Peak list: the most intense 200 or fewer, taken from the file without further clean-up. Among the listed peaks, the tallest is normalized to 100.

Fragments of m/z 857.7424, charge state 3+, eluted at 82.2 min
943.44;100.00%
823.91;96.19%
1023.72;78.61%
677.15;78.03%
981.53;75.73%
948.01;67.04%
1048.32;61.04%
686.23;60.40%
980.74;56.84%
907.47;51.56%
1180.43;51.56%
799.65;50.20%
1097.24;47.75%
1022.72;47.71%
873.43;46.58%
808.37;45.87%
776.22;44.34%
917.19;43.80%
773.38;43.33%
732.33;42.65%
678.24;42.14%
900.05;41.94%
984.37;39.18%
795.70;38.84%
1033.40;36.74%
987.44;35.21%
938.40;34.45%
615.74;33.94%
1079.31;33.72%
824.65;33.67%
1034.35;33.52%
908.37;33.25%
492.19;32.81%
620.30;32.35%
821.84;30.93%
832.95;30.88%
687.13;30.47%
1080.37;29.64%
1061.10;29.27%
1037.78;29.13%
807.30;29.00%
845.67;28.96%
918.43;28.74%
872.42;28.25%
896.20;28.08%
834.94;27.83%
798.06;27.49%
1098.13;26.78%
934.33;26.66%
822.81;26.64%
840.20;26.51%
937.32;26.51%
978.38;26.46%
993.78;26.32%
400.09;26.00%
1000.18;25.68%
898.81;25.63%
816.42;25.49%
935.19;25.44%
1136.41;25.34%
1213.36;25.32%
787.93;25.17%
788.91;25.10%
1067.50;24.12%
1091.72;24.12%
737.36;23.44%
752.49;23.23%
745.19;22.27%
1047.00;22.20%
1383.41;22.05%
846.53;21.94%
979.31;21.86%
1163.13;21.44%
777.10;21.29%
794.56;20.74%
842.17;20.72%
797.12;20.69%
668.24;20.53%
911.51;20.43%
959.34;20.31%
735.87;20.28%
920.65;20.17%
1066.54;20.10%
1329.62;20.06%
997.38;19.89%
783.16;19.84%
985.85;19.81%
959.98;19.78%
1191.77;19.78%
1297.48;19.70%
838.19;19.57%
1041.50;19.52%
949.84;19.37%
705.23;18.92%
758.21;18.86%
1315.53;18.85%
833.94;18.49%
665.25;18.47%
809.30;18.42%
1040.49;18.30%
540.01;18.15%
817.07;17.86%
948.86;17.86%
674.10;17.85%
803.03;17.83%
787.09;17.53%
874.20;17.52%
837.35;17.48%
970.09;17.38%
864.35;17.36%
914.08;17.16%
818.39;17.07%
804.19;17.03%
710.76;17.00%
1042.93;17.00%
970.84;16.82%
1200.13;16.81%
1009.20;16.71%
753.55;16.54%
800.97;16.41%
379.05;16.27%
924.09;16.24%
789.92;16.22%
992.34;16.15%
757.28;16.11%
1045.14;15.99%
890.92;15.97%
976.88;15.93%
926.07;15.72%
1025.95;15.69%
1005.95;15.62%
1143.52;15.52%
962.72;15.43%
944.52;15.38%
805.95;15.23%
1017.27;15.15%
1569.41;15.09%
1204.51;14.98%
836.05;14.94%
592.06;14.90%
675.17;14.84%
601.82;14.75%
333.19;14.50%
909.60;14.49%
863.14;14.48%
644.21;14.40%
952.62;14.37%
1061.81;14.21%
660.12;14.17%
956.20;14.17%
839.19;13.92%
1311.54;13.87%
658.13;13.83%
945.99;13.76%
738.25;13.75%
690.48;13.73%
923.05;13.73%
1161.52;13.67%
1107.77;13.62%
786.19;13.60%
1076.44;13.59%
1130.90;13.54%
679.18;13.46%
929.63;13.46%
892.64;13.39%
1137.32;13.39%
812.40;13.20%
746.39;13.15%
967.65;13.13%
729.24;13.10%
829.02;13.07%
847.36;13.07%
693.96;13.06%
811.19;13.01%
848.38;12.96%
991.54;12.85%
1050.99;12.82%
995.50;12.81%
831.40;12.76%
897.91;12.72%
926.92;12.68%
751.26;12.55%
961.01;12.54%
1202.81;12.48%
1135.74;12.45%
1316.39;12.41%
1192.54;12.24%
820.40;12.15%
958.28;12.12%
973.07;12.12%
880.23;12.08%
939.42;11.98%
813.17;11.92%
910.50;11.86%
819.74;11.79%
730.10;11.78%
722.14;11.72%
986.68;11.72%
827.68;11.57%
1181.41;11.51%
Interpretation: LMLQSISPSDAGEYTAMVGQLECK
Match probability: 0.90
Mods: none
Molecular formula: C109H179N27O38S3
Bond coverage: 13 of 23
Explained peaks: 943.44 = y18 2+, 823.91 = b16-H2O 2+, 677.15 = y6, 948.01 = b18 2+, 686.23 = b6 or y12 2+, 907.47 = y8, 1097.24 = b21 2+, 776.22 = y7, 773.38 = b7, 678.24 = y6 iso1, 900.05 = y17 2+, 1079.31 = y10, 908.37 = y8 iso1, 492.19 = y4, 620.30 = y5, 832.95 = b16 2+, 978.38 = y9, 777.10 = y7 iso1, 668.24 = b6-H2O, 758.21 = y7-H2O, 665.25 = b13 2+, 1040.49 = b20 2+, 379.05 = y3, 1143.52 = b11, 1161.52 = b22 2+

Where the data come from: Digestion was done with trypsin. Ions fragmented via CID. Fragments were measured at unit resolution, so match them within 0.5 m/z.